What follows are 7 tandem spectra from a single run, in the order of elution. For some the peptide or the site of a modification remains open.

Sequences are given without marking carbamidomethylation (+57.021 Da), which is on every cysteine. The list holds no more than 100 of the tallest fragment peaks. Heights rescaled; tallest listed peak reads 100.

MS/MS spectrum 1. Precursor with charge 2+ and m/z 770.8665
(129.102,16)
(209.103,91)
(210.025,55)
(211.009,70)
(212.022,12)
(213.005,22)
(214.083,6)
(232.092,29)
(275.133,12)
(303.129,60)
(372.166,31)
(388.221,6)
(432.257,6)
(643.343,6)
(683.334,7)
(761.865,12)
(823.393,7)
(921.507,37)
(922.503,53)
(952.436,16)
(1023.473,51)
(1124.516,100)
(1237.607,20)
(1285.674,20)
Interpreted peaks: 432.257: y3 +REK; 823.393: y6 +EFD; 952.436: y7 +E; 1023.473: y8 +A; 1124.516: y9 +T; 1237.607: y10 +L; 683.334: y12++ +GA; 232.092: b3 +SSG; 303.129: b4 +A; 129.102: y1-H2O; 214.083: b3-H2O; 275.133: a4
Peptide call: SSGALTAEEFDREK with an M+1 precursor [0.99]

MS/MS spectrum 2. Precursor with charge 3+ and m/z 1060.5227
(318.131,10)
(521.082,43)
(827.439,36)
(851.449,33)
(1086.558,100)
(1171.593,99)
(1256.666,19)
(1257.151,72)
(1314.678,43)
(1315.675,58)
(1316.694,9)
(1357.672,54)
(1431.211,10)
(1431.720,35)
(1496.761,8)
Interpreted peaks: 1086.558: y18++; 1171.593: y20++ +GL; 1256.666: y22++ +GL; 1431.211: y25++ +FSD; 318.131: b3 +STE; 1357.672: b13; 1431.720: y25++ 13C
Peptide call: STEFSDGLGLPRPQITYELSDYTKEGFK with an M+1 precursor [0.60] or other [0.40]

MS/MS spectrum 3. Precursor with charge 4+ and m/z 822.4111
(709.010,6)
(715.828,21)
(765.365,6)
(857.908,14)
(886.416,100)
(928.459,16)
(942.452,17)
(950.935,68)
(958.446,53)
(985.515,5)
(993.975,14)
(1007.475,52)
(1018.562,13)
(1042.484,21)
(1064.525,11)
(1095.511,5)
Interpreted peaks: 958.446: y8; 1095.511: y9 +H; 715.828: y12++ +SFT; 765.365: y13++ +V; 857.908: y15++ +GQ; 886.416: y16++ +G; 950.935: y17++ +E; 1007.475: y18++ +L
Peptide call: GVSLTNTSIDGLLLEGGQVSFTHPYNQSGHR with an M+2 precursor [0.65] or GVSLTN[Deamidated]TSIDGLLLEGGQVSFTHPYNQSGHR with an M+1 precursor [0.25]
The 1 Da shift has two readings: isotope or deamidation.

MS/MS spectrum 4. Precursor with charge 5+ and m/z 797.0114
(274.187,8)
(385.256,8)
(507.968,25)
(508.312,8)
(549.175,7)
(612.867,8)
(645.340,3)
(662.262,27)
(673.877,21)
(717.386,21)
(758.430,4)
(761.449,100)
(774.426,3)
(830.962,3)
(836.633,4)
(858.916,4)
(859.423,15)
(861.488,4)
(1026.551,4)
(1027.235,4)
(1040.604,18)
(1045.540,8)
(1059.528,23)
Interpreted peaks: 385.256: y3 +LPR; 1040.604: y8; 612.867: y10++ +AI; 761.449: y13++ +PSL; 507.968: y13+++; 861.488: y15++ +AE; 1026.551: y28+++; 549.175: b4; 662.262: b5 +L
Peptide call: MCEQLLQGGAPGLHFYTLNQAEPSLAIWNNLKLPR with an M+1 precursor [0.50] or other [0.50]

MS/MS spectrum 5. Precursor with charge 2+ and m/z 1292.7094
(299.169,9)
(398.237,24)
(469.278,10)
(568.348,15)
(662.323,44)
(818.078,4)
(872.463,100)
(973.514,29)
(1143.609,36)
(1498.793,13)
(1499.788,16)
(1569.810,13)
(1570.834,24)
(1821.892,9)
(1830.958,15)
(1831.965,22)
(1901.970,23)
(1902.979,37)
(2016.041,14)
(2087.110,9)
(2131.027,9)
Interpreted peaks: 662.323: y6; 872.463: y8 +PI; 973.514: y9 +T; 1143.609: y11 +GL; 1498.793: y14 +NLQ; 1569.810: y15 +A; 1830.958: y17 +NF; 1901.970: y18 +A; 398.237: b4; 568.348: b6 +VA; 299.169: int. IGQ; 1499.788: y14 13C; 1831.965: y17 13C; 1902.979: y18 13C
Peptide call: VIGQVAIANFANLQGLTPIGGTNWK with an M+2 precursor [0.85] or other [0.15]

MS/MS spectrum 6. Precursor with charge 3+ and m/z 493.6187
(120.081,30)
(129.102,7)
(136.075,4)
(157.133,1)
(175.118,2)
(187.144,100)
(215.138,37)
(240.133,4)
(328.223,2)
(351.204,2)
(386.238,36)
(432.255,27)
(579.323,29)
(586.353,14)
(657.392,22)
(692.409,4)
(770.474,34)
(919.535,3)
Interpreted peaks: 175.118: y1 +R; 432.255: y4 +GLS; 579.323: y5 +F; 692.409: y6 +L; 919.535: y9 +GGL; 328.223: int. TII; 120.081: imm(F)
Peptide call: SGSTIIGGLLFGLSR with an M+1 precursor [0.90]

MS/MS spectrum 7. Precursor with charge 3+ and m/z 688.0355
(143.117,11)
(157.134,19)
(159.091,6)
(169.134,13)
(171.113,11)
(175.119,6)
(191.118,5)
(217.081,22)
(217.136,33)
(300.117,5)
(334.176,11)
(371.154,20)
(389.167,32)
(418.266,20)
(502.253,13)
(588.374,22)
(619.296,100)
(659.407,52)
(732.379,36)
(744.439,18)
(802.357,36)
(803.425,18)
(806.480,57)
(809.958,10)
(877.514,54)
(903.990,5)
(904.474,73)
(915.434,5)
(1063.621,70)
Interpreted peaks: 418.266: y4; 588.374: y6 +AV; 659.407: y7 +A; 806.480: y8 +F; 877.514: y9 +A; 1063.621: y11 +SV; 217.081: b2 +TD; 389.167: b4 +TA; 502.253: b5 +I; 802.357: b8 +GEN; 300.117: b3-H2O; 371.154: b4-H2O; 143.117: int. IG-CO; 171.113: int. IG
Peptide call: TDTAIGENPVSVAFAAVSLAK with an M+1 precursor [0.99]

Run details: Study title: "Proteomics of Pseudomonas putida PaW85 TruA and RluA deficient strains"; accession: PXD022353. This sample is of Pseudomonas putida KT2440 origin. Experimental condition: strain: PaW85 (KT2440 isogenic); material: whole cells; genotype: wild type; medium: M9 glucose + casamino acids; time: mid-log phase. The protease here was trypsin. MS used: LTQ Orbitrap XL.